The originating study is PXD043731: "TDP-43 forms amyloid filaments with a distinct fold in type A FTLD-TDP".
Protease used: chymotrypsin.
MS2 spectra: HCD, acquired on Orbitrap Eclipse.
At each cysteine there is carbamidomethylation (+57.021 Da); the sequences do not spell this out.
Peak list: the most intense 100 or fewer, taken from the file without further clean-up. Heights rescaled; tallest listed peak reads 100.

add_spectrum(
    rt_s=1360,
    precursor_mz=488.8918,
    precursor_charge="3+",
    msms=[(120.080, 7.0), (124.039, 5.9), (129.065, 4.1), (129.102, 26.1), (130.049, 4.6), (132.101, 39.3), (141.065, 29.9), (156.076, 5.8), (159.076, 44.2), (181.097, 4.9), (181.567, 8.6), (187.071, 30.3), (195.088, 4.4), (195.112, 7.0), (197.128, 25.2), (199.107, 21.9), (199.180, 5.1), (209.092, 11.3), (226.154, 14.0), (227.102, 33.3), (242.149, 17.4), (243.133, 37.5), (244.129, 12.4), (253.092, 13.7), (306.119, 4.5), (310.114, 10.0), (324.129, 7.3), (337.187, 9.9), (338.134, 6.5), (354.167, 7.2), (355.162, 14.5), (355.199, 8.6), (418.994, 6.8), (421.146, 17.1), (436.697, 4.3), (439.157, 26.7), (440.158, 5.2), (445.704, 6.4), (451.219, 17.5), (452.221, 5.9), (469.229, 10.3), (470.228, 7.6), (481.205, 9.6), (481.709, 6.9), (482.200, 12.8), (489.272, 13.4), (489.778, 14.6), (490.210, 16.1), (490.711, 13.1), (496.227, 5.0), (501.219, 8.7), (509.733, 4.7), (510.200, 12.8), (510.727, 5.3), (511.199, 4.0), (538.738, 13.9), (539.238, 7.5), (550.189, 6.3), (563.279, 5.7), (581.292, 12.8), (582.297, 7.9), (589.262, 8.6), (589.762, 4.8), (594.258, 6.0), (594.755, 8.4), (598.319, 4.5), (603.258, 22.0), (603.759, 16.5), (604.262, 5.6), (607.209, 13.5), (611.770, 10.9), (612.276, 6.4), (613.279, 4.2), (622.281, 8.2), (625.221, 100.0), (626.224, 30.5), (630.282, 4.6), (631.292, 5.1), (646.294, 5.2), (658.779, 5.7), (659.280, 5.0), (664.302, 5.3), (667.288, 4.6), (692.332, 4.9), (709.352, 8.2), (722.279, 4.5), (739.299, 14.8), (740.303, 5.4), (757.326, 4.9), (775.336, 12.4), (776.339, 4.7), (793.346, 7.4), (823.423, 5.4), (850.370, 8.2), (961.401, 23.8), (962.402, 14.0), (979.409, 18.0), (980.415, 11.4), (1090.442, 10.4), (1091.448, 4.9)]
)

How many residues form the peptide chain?
13 amino acid residues.

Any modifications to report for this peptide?
No modifications to list.

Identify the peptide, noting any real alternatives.
GEEGHDPKEPEQL - 99%

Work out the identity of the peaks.
y1 at 132.101 | a2 at 159.076 | b2 at 187.071 | int GH at 195.088 | int EP-CO at 199.107 | int EP-H2O at 209.092 | int PK at 226.154 | int EP at 227.102 | y2-H2O at 242.149 | y2-NH3 at 243.133 | int HD at 253.092 | int EGH-H2O at 306.119 | int GHD at 310.114 | int EGH at 324.129 | int PKE-H2O at 337.187 | int PEQ at 355.162 | int PKE at 355.199 | int EGHD at 439.157 | int EGHD isotope at 440.158 | y4-NH3 at 469.229 | int DPKE at 470.228 | b9-H2O++ at 481.205 | b9-H2O++ isotope at 481.709 | a5 at 482.200 | b5 at 510.200 | b5 isotope at 511.199 | b10++ at 538.738 | b10++ isotope at 539.238 | int PKEPE at 581.292 | int PKEPE isotope at 582.297 | b11-H2O++ at 594.258 | b11-NH3++ at 594.755 | b11++ at 603.258 | b11++ isotope at 603.759 | b11++ 2nd isotope at 604.262 | b6-H2O at 607.209 | b6 at 625.221 | b6 isotope at 626.224 | y11-NH3++ at 631.292 | b12-NH3++ at 658.779 | b12-NH3++ isotope at 659.280 | b12++ at 667.288 | int PKEPEQ at 709.352 | b7 at 722.279 | y7-NH3 at 823.423 | b8 at 850.370 | b9-H2O at 961.401 | b9-H2O isotope at 962.402 | b9 at 979.409 | b9 isotope at 980.415